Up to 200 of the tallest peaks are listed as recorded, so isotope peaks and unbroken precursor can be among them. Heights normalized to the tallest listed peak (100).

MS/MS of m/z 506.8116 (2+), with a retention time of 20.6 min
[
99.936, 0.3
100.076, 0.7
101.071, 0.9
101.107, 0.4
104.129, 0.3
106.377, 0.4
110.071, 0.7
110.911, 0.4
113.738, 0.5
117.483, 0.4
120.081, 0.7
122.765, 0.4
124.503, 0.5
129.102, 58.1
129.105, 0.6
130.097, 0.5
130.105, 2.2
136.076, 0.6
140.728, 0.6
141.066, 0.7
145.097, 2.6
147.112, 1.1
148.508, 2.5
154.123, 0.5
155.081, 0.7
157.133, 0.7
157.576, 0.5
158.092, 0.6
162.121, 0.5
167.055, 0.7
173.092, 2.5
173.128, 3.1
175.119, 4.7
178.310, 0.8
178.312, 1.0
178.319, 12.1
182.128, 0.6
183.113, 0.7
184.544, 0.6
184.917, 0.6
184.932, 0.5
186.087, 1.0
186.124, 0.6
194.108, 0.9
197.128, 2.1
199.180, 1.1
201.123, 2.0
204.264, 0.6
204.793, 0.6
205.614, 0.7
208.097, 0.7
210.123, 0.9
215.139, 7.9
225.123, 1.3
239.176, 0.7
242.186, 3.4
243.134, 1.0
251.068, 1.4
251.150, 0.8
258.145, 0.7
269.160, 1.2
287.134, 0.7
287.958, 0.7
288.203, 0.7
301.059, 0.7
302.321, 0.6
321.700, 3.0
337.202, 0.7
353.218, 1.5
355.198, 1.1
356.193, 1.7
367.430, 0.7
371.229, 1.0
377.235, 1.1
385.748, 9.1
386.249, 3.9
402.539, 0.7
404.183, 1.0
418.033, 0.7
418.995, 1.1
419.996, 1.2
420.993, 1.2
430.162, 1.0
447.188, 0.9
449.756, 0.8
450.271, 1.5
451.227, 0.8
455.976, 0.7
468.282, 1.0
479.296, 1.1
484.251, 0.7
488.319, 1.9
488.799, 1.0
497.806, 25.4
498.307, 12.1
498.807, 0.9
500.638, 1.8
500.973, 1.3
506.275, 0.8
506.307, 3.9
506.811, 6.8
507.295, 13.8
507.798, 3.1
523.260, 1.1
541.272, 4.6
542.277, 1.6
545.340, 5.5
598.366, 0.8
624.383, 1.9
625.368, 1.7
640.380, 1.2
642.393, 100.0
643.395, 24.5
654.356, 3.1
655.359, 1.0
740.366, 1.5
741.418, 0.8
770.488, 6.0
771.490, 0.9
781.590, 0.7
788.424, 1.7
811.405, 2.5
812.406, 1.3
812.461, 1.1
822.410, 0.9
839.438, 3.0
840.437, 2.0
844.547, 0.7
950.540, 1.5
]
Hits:
#1 ELKPGTVIR (0.95)
Modified residues: none
Monoisotopic mass: 1011.6077 Da
Bond coverage: 6 of 8
Order taken from the database: E1-L2, T6-V7
Peak identities: 101.107 = imm K; 155.081 = internal-PG; 158.092 = y1-NH3; 173.128 = internal-TV-CO; 175.119 = y1; 183.113 = internal-TV-H2O; 201.123 = internal-TV; 215.139 = a2; 225.123 = b2-H2O; 242.186 = internal-LK; 243.134 = b2; 258.145 = internal-GTV; 288.203 = y2; 321.700 = y6(2+); 353.218 = b3-H2O; 355.198 = internal-PGTV; 371.229 = b3; 377.235 = y7-NH3(2+); 385.748 = y7(2+); 386.249 = y7(2+) isotope; 450.271 = b4-H2O; 468.282 = b4; 488.319 = y4; 497.806 = p-H2O(2+); 498.307 = p-H2O(2+) isotope; 498.807 = p-H2O(2+) 2nd isotope; 506.811 = p(2+); 545.340 = y5; 624.383 = y6-H2O; 625.368 = y6-NH3; 642.393 = y6; 643.395 = y6 isotope; 770.488 = y7; 771.490 = y7 isotope

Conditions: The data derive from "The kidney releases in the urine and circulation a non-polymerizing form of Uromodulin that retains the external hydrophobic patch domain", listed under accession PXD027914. Sample conditions: organism: Homo sapiens; method: Orbitrap Fusion Lumos, trypsin digest, EThcD. Digest: trypsin. MS/MS fragmentation: HCD.